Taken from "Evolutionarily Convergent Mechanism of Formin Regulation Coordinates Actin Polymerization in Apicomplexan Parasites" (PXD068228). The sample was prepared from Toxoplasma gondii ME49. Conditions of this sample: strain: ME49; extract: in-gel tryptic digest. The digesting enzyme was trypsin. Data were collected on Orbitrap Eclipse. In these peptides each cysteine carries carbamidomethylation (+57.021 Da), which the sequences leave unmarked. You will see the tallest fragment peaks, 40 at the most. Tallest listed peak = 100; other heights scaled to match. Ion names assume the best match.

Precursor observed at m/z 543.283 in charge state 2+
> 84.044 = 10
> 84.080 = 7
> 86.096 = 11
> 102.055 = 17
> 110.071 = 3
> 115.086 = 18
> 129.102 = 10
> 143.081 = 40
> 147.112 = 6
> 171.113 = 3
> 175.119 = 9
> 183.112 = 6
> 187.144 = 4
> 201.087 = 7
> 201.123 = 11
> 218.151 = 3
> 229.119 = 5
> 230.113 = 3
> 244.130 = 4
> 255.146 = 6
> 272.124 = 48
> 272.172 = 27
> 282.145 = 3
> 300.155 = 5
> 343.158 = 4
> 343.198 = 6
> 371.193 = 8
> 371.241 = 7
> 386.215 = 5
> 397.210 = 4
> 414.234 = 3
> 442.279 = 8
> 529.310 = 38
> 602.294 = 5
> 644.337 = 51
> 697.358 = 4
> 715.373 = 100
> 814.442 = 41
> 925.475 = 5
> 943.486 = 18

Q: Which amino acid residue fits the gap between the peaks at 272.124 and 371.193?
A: The spacing comes out at 99.069. That corresponds to valine (V), residue mass 99.068.

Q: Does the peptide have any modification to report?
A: None to report.

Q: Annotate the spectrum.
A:
715.373	y7+
644.337	y6+
272.124	b3+
814.442	y8+
143.081	b2+
529.310	y5+
272.172	y2+
943.486	y9+
115.086	a2+
102.055	imm(E)
201.123	int(EV-CO)
84.044	imm(E-H2O)
175.119	y1+
371.193	b4+
442.279	y4+
371.241	y3+
201.087	int(AE)
255.146	y2-NH3+
343.198	a4+
229.119	int(EV)
925.475	y9-H2O+
300.155	int(AEV)
697.358	y7-H2O+
244.130	a3+
282.145	int(AEV-H2O)
171.113	int(VA)

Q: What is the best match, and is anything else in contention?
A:
1. AAEVADSAVPR 0.99